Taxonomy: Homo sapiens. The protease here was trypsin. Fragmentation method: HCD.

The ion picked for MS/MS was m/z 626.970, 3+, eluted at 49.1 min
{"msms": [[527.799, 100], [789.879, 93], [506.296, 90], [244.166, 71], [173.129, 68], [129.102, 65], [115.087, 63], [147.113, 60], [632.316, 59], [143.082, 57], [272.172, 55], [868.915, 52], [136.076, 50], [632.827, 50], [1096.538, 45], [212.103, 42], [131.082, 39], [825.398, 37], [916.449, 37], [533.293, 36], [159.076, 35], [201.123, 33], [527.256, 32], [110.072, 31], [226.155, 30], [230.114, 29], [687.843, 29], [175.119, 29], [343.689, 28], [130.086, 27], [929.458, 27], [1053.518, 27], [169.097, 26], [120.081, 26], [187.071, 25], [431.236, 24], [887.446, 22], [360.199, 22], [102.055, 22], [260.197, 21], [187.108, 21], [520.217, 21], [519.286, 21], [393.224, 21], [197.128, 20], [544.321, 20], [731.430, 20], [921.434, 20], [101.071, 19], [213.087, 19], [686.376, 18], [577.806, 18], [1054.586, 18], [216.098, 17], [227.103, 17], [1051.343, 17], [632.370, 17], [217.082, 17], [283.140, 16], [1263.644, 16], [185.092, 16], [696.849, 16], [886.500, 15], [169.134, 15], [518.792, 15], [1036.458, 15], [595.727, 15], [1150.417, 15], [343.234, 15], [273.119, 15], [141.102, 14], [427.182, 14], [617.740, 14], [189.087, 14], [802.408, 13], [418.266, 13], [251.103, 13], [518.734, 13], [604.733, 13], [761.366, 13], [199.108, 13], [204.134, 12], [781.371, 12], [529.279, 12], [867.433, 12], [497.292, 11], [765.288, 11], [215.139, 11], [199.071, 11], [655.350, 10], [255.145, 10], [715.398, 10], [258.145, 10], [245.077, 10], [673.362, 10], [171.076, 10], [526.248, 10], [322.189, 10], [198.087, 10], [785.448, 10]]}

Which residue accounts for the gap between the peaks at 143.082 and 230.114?
The observed gap, 87.032, agrees with the residue mass of serine (S), 87.032.

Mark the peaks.
175.12: y(1) +R, 360.20: y(4) +GAG, 431.24: y(5) +A, 544.32: y(6) +L, 673.36: y(7) +E, 802.41: y(8) +E, 916.45: y(9) +N, 527.26: y(10)²⁺ +H, 1263.64: y(12) +PL, 696.85: y(13)²⁺ +E, 761.37: y(14)²⁺ +Q(+0.98), 789.88: y(15)²⁺ +G, 825.40: y(16)²⁺ +A, 868.92: y(17)²⁺ +S, 143.08: b(2) +AA, 230.11: b(3) +S, 655.35: y(7)-H2O, 687.84: y(13)-H2O²⁺, 781.37: y(15)-NH3²⁺, 212.10: b(3)-H2O, 283.14: b(4)-H2O, 115.09: a(2), 198.09: SAG-H2O internal, 216.10: SAG internal, 102.06: Imm-E, 110.07: Imm-H

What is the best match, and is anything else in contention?
AASAGQ(+0.98)EPLHNEELAGAGR
Probability correct: 99%

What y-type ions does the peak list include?
y1, y4, y5, y6, y7, y8, y9, y10, y12, y13, y14, y15, y16 and y17.

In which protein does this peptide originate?
DDRGK domain-containing protein 1 (DDRGK1, Q96HY6), residues 28 to 46.

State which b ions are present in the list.
b2 and b3.